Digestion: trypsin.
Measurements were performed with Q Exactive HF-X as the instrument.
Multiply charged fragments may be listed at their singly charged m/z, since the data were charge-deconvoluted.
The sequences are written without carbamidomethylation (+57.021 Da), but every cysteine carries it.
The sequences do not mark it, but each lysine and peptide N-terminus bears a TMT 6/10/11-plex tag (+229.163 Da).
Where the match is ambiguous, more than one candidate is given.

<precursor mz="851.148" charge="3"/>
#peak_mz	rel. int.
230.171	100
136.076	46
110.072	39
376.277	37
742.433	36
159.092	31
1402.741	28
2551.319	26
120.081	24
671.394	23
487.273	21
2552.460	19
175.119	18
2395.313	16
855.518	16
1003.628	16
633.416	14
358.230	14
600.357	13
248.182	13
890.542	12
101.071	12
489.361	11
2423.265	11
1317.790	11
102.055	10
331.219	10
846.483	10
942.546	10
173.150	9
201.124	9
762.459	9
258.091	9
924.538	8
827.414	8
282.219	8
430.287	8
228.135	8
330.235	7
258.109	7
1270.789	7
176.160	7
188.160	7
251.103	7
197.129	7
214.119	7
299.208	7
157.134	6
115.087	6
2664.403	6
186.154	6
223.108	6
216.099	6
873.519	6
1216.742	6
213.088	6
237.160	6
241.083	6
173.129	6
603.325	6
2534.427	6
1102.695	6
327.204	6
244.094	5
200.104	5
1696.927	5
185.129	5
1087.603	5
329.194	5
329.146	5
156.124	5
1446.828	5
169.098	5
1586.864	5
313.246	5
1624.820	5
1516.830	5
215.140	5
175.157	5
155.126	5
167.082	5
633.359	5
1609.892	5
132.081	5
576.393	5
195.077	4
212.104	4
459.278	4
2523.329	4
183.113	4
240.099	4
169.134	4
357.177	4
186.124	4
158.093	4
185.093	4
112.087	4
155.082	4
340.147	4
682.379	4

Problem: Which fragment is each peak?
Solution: 101.071 -> immonium Q, 102.055 -> immonium E, 112.087 -> immonium R-17, 120.081 -> immonium F, 136.076 -> immonium Y, 158.093 -> y1-17, 175.119 -> y1, 230.171 -> tag ion, 327.204 -> internal-NVL, 329.194 -> y3, 330.235 -> a1, 358.230 -> b1, 459.278 -> a2, 487.273 -> b2, 600.357 -> b3, 671.394 -> b4, 742.433 -> b5, 855.518 -> b6, 873.519 -> y6-17, 890.542 -> y6, 924.538 -> b7-18, 942.546 -> b7, 1003.628 -> y7, 1087.603 -> b8-18, 1102.695 -> y8, 1216.742 -> y9, 1317.790 -> y10, 1446.828 -> y11, 1609.892 -> y12, 1696.927 -> y13

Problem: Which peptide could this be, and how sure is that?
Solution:
1) QELAAISYETNVLGFKGPR (prob. 0.99)

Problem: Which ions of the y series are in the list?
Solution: y1, y3, y6, y7, y8, y9, y10, y11, y12 and y13.

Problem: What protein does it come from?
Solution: Tubby-related protein 3 (TULP3, O75386), residues 301 to 319.

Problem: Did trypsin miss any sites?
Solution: Missed after K16; count 1.